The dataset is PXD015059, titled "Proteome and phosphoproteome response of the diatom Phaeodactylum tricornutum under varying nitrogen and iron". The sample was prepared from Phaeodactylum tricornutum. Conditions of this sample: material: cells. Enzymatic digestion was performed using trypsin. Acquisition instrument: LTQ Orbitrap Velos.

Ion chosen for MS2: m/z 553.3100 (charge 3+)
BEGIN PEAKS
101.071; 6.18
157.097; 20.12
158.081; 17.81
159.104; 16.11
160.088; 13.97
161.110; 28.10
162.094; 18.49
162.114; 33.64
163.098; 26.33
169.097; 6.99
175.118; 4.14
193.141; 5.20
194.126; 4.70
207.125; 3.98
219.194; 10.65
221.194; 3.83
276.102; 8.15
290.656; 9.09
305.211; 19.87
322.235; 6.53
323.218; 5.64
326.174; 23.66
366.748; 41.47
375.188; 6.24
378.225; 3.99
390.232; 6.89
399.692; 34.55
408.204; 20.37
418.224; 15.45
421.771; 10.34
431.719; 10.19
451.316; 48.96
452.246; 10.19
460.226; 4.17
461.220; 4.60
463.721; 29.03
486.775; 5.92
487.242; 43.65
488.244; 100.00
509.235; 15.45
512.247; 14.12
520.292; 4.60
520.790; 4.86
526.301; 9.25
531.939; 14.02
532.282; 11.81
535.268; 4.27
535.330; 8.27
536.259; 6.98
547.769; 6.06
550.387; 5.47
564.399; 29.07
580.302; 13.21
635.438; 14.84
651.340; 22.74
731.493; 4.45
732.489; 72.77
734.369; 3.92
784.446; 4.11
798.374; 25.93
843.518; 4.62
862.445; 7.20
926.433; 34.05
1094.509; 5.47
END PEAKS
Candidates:
  [+304.2054]-M[+15.9949]QAM[+15.9949]QPAIK[+304.2054] [almost certain]
Modified residues: an iTRAQ 8-plex tag on the N-terminus, oxidation on M1, oxidation on M4 and an iTRAQ 8-plex tag on K9
Formula: C57[13C]14H124N18[15N]2O20S2
Mass error: -4.3 ppm
Share of listed intensity explained: 33%
Cleavages seen: 8 of 8
Taxon: Phaeodactylum tricornutum
Assigned peaks:
ion	m/z
imm. Q	101.07
cleaved tag	305.21
y4²⁺	366.75
y1	451.32
b1	452.25
y2	564.40
b2	580.30
y3	635.44
b3	651.34
y4	732.49
b4	798.37
y5-NH3	843.52
b5	926.43